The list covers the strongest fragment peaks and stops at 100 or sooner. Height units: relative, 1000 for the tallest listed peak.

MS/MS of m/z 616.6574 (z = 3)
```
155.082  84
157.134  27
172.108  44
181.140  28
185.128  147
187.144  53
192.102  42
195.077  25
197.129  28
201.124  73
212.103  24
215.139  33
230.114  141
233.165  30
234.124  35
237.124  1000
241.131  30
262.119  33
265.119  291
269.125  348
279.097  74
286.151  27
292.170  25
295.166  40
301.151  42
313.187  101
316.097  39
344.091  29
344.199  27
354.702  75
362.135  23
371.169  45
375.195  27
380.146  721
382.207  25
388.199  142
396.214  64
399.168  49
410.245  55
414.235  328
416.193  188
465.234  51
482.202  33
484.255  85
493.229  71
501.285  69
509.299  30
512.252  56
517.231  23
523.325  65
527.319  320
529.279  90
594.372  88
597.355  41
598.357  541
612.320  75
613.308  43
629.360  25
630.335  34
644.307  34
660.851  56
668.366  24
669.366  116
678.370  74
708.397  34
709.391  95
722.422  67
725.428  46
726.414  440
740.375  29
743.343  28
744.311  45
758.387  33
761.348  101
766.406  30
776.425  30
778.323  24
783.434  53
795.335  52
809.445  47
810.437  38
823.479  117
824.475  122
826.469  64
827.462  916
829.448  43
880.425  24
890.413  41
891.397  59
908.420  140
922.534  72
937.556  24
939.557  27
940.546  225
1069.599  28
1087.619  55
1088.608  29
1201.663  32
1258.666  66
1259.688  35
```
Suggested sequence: TYDLPGNFLTQALTQR(+10)
ID confidence: 99%
Modified residues: a heavy SILAC label on R16
Formula: C76[13C]6H128N18[15N]4O26
Theoretical neutral mass: 1846.9453 Da
Precursor error: +2.8 ppm
Backbone bonds with an ion: 13 of 15
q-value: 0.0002
Taxon: Homo sapiens
Observed mass: 1846.950 Da
Order not shown by the fragments: T1-Y2, P5-G6
Assigned peaks: 155.08: PG internal; 185.13: y1; 187.14: LT-CO internal; 197.13: LT-H2O internal; 212.10: TQ-H2O internal; 215.14: LT internal; 230.11: TQ internal; 234.12: NF-CO internal; 237.12: a2; 262.12: NF internal; 265.12: b2; 269.13: PGN internal; 279.10: YD internal; 301.15: TQA internal; 313.19: y2; 354.70: y6-H2O++; 362.14: b3-H2O; 380.15: b3; 382.21: LPGN internal; 414.24: y3; 416.19: PGNF internal; 465.23: a4; 493.23: b4; 527.32: y4; 529.28: PGNFL internal; 598.36: y5; 669.37: y12-H2O++; 678.37: y12++; 708.40: y6-H2O; 709.39: y6-NH3; 726.41: y6; 743.34: b7-H2O; 761.35: b7; 809.45: y7-H2O; 810.44: y7-NH3; 827.46: y7; 880.43: a8; 890.41: b8-H2O; 891.40: b8-NH3; 908.42: b8; 922.53: y8-H2O; 940.55: y8; 1069.60: y9-H2O; 1087.62: y9; 1201.66: y10

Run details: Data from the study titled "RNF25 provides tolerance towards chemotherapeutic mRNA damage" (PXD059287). Sample origin: Homo sapiens. Conditions of this sample: strain: HAP1; material: cells; dose: 5 µM; time: 4 hours; extract: diGly (ubiquitin remnant) peptide enrichment. The peptides come from proteins digested with trypsin. Instrument: Q Exactive Plus (fragmentation by HCD).